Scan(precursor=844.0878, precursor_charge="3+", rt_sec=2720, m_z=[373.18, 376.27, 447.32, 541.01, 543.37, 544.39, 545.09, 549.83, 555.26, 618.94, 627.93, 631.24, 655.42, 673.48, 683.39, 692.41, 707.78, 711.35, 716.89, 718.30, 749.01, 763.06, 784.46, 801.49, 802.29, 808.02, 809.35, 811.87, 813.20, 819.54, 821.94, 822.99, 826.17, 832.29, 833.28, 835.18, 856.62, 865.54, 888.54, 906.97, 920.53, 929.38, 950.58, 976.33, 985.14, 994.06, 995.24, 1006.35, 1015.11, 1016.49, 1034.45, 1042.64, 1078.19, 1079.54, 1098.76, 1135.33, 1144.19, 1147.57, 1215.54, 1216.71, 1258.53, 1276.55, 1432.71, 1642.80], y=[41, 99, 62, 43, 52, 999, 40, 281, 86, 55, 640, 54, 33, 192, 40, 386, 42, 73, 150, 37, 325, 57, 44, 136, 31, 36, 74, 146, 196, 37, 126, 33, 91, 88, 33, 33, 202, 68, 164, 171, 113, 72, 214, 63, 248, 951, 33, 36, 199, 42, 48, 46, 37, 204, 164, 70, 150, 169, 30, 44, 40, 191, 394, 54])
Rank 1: NEEEESTSQIERPLSQEPAK[TMT6plex] (prob. 99%)
Modified residues: a TMT 6/10/11-plex tag on K20
Molecular formula: C102[13C]4H173N28[15N]O42
Calculated monoisotopic mass: 2529.2397 Da
Precursor error: +0.7 ppm
Intensity explained: 85%
Protein match: RNA-binding protein 34 (RBM34, P42696)
Position in protein: 85-104
Organism: Homo sapiens
Residues the ladder does not order: N1-E2, T7-S8, P13-L14
Fragment ions: 544.39 y3; 994.06 b17^2; 627.93 y9^2; 1432.71 b12; 692.41 y10^2; 749.01 y11^2; 549.83 y8^2; 985.14 b17-H2O^2; 950.58 y15^2; 1079.54 y17^2; 856.62 y13^2 or b15-H2O^2; 1015.11 y16^2; 813.20 y12^2; 673.48 y4; 1276.55 b11; 906.97 y14^2; 1147.57 b10; 1098.76 y8; 888.54 y6; 1144.19 y18^2; 716.89 b12^2; 801.49 y5; 821.94 b14^2; 920.53 b16-H2O^2; 376.27 y1; 1135.33 y18-H2O^2; 865.54 b15^2; 447.32 y2; 1642.80 b14; 631.24 b5; 1034.45 b9; 1042.64 b18^2; 784.46 y5-NH3; 1016.49 b9-H2O; 373.18 b3; 1258.53 b11-H2O; 718.30 b6; 1078.19 b19^2; 655.42 y4-H2O

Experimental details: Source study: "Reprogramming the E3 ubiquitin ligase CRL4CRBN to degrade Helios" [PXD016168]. Sample from Homo sapiens. Experimental condition: run type: fraction series; strain: Jurkat; material: cells; health: T-cell acute lymphoblastic leukemia cell line; time: 4 hours; tmt channels: vehicle (DMSO) x3, ALV1 1 µM, ALV2 1 µM; fraction: 19. Proteins were proteolysed with trypsin. The fragmentation method was CID, and the measurements were made on Orbitrap Fusion Lumos. Fragment tolerance: 0.5 m/z.